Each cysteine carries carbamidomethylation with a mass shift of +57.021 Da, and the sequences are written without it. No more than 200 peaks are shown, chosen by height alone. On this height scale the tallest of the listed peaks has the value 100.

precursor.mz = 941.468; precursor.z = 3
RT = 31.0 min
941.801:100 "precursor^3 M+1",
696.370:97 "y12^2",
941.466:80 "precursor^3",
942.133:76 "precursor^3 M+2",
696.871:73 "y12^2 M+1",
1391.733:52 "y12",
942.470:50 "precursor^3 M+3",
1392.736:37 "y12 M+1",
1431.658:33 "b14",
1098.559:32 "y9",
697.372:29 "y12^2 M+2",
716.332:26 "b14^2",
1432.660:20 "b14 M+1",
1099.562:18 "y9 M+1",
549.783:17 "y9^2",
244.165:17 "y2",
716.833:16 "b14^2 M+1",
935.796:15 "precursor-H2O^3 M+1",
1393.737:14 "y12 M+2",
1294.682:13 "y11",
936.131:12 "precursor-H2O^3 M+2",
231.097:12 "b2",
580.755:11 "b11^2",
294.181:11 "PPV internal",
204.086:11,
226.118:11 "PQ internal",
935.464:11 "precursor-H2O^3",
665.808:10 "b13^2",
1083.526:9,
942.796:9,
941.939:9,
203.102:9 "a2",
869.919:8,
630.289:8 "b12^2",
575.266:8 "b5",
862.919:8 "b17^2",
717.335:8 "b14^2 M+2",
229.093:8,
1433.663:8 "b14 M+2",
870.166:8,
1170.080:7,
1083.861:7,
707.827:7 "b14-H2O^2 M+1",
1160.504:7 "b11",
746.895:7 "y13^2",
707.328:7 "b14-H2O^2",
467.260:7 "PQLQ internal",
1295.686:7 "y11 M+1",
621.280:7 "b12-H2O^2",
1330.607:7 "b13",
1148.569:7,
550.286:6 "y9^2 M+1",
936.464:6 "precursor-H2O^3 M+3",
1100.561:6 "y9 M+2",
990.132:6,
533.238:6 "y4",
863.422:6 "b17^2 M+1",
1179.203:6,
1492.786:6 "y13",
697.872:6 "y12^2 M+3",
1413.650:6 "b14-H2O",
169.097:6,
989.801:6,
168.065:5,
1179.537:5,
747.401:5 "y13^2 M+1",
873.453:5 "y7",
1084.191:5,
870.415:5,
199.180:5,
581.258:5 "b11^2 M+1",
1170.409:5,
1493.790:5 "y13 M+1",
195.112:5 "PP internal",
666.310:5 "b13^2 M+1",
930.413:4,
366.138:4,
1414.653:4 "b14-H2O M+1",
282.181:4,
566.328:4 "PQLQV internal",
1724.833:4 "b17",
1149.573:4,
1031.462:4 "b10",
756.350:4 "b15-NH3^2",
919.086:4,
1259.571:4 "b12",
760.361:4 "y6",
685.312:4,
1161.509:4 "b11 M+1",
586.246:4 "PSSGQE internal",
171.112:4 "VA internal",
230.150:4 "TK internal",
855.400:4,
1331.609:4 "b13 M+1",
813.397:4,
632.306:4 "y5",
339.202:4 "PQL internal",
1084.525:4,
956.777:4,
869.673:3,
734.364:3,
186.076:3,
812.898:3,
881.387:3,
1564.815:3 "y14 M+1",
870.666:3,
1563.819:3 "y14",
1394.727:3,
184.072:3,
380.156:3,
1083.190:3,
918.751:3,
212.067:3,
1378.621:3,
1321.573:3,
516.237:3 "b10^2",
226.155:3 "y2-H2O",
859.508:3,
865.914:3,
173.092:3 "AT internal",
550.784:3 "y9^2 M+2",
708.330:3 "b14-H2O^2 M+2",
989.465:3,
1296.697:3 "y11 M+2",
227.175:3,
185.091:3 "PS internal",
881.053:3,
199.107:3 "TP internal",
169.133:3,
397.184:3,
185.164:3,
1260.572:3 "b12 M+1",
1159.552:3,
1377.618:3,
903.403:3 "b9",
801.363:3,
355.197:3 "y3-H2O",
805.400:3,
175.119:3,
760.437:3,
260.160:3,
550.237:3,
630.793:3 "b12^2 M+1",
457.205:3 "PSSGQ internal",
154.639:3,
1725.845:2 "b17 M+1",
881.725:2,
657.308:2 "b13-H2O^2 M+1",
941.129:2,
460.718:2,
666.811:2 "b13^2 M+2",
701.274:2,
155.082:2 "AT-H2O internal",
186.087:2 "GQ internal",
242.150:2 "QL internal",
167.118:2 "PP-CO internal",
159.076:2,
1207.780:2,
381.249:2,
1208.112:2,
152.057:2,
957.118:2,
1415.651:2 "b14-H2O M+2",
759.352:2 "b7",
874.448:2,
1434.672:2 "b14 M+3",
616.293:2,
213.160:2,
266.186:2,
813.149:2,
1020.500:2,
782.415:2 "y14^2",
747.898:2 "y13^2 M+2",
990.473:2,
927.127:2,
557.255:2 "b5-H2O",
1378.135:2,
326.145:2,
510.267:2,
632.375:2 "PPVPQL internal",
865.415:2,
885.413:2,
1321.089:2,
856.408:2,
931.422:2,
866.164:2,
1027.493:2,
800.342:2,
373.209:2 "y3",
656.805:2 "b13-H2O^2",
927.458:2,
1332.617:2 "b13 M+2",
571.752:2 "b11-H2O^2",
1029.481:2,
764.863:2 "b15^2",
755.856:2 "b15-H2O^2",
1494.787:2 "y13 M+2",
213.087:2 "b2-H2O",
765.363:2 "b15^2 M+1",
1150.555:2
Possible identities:
- TETKDPSSGQEVATPPVPQLQVCEPK | 99%
Modified residues: only the fixed ones; Molecular formula: C120H196N32O44S; Calculated mass: 2821.3804 Da; Backbone bonds with an ion: 17 of 25; Observed mass: 2821.382 Da; Peptide ends: one end was not made by the enzyme

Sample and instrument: Enzyme used for proteolysis: trypsin. Fragmentation by HCD.